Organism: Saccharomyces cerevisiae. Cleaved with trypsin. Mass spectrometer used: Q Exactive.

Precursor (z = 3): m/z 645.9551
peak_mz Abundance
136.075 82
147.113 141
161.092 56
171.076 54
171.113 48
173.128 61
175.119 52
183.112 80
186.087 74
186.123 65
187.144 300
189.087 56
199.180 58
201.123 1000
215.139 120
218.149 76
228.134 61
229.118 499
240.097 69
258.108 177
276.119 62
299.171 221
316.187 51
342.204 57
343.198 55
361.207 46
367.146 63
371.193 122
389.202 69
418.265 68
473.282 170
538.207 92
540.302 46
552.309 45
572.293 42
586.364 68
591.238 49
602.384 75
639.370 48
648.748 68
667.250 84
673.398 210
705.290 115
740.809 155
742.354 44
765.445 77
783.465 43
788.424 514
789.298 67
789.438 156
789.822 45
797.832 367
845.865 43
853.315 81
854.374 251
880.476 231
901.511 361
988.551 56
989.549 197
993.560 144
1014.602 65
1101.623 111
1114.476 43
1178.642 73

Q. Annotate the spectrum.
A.
147.113 → y1+
201.123 → a2+
218.149 → y2+
229.118 → b2+
299.171 → int(LNA)
342.204 → b3+
367.146 → y3+
538.207 → y5+
591.238 → y11++
648.748 → y12++
667.250 → y6+
705.290 → y13++
740.809 → y14++
797.832 → y15++
845.865 → y16-NH3++
853.315 → y8+
854.374 → y16++

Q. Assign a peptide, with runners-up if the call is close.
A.
  DLLNALDRGDGEEGNC(+45.99)AK (0.99)

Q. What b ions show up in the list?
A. b2 and b3.